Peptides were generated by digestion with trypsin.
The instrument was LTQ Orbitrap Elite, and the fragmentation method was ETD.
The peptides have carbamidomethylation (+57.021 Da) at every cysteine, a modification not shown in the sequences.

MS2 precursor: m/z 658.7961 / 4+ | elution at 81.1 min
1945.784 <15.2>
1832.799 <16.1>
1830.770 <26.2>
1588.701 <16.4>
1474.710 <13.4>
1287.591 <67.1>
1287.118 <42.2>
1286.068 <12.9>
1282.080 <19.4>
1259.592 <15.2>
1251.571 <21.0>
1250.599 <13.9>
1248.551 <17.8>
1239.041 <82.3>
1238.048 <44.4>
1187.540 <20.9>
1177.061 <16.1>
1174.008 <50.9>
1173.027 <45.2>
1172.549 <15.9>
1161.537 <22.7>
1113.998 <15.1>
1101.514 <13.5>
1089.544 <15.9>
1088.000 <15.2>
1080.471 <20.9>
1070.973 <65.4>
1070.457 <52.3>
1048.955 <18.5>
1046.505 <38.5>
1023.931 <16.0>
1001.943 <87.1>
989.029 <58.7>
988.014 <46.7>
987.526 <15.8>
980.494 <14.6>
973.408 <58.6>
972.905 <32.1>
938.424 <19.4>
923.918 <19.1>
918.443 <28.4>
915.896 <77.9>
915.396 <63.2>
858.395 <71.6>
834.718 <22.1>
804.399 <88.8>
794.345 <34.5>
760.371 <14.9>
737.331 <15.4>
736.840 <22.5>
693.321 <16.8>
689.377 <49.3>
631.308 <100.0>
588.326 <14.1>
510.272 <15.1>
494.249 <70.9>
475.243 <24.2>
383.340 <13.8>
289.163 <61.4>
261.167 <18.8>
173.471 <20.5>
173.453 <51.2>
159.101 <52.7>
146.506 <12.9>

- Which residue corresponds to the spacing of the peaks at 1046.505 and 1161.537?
  Taking the difference yields 115.032, in agreement with aspartate (D), residue mass 115.027.

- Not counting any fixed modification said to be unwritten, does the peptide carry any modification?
  No.

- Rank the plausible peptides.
  1. DRWITDNQDSADVDPQEHSFTR (confidence 99%)

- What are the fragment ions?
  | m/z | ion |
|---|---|
| 631.308 | z5 |
| 804.399 | c6 |
| 1001.943 | c17^2 |
| 915.896 | z16^2 iso1 |
| 494.249 | z4 |
| 915.396 | z16^2 |
| 289.163 | c2 |
| 973.408 | z17^2 iso1 |
| 159.101 | z1 |
| 1070.457 | c18^2 |
| 689.377 | c5 |
| 1173.027 | z20^2 |
| 1238.048 | c21^2 |
| 1046.505 | c8 |
| 794.345 | z14^2 |
| 972.905 | z17^2 |
| 918.443 | c7 |
| 475.243 | c3 |
| 1161.537 | c9 |
| 736.840 | z13^2 |
| 1187.540 | c20^2 |
| 1248.551 | c10 |
| 693.321 | z12^2 |
| 1588.701 | z14+H |
| 1113.998 | c19^2 |
| 510.272 | y4 |
| 588.326 | c4 |

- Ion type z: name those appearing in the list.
  z1, z4, z5, z12, z13, z14, z16, z17 and z20.

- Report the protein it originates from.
  HECT-type E3 ubiquitin transferase (Herc1, E9PZP8), residues 1324 to 1345.

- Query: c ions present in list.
  c2, c3, c4, c5, c6, c7, c8, c9, c10, c17, c18, c19, c20 and c21.

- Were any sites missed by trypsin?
  Cleavage was missed after R2, for a total of 1.